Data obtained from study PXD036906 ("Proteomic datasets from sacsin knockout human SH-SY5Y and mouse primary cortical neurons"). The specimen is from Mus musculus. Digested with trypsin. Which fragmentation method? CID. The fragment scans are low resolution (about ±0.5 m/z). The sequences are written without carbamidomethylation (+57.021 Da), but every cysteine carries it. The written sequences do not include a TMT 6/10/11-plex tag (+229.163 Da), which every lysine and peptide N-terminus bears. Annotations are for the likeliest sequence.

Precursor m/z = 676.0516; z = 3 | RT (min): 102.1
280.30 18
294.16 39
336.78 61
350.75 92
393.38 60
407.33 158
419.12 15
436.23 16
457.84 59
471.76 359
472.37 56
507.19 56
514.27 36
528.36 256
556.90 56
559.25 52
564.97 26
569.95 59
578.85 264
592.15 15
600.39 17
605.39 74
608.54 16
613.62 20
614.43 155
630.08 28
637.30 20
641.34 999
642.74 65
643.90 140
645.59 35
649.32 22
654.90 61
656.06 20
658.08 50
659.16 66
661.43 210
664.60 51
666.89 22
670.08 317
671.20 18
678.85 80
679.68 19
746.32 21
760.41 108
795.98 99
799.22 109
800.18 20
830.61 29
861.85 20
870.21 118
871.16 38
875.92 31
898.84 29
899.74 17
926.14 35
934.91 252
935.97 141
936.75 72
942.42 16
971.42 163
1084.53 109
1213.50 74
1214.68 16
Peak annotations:
mz,ion
507.19,y4
799.22,y6 +EY
870.21,y7 +A
971.42,y8 +T
1084.53,y9 +L
1213.50,y10 +E
294.16,b1 2+ +K
350.75,b2 2+ +L
407.33,b3 2+ +I
471.76,b4 2+ +E
528.36,b5 2+ +L
578.85,b6 2+ +T
614.43,b7 2+ +A
678.85,b8 2+ +E
760.41,b9 2+ +Y
795.98,b10 2+ +A
875.92,b11 2+ +C
800.18,y6 isotope
871.16,y7 isotope
1214.68,y10 isotope
Candidate: KLIELTAEYACTR
Match probability: 99%
Calculated mass: 2025.1334 Da
Cleavages seen: 11 of 12
Protein match: Complex I assembly factor ACAD9, mitochondrial (Acad9, Q8JZN5)
Location: 321-333
Observed mass: 2025.133 Da
Order taken from the database: T12-R13